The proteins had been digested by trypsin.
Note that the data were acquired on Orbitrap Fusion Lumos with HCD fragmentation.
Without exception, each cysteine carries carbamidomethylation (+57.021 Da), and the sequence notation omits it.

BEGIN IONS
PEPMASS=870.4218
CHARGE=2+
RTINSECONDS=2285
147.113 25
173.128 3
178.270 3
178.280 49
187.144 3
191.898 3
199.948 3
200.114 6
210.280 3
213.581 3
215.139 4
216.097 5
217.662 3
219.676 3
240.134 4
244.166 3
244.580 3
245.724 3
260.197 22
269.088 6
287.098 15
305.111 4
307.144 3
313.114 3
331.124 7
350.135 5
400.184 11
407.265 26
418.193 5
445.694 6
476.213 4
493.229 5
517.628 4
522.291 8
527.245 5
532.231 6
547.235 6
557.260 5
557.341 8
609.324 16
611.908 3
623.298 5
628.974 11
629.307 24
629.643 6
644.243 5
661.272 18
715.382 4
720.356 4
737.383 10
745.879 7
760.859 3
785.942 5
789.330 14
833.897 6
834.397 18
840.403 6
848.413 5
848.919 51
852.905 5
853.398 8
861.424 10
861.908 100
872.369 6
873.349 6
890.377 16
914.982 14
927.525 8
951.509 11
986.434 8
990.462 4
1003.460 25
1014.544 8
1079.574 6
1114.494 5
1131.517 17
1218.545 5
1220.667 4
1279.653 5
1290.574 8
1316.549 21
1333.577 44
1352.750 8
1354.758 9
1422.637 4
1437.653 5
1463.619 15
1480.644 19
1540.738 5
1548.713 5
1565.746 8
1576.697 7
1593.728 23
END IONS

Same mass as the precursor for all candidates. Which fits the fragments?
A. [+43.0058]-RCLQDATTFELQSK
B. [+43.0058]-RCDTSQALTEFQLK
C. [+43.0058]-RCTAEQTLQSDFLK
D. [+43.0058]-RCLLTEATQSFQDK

C = [+43.0058]-RCTAEQTLQSDFLK.

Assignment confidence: 85%
Fragment matches: y1 (147.113), int(TL-CO) (187.144), b1 (200.114), int(TL) (215.139), int(QS) (216.097), y2 (260.197), int(QSD-H2O) (313.114), int(QSD) (331.124), int(SDF) (350.135), y3 (407.265), b7++ (445.694), b8-H2O++ (493.229), y4 (522.291), b4 (532.231), b9-H2O++ (557.260), y5 (609.324), b5-NH3 (644.243), b5 (661.272), y6-NH3 (720.356), y6 (737.383), b6 (789.330), precursor-H2O++ (861.424), precursor-NH3++ (861.908), b7-H2O (872.369), b7-NH3 (873.349), b7 (890.377), y8 (951.509), b8-NH3 (986.434), b8 (1003.460), y9 (1079.574), b9-NH3 (1114.494), b9 (1131.517), b10 (1218.545), y11 (1279.653), b11-NH3 (1316.549), b11 (1333.577), b12-NH3 (1463.619), b12 (1480.644), y13 (1540.738), a13 (1565.746), b13-NH3 (1576.697), b13 (1593.728)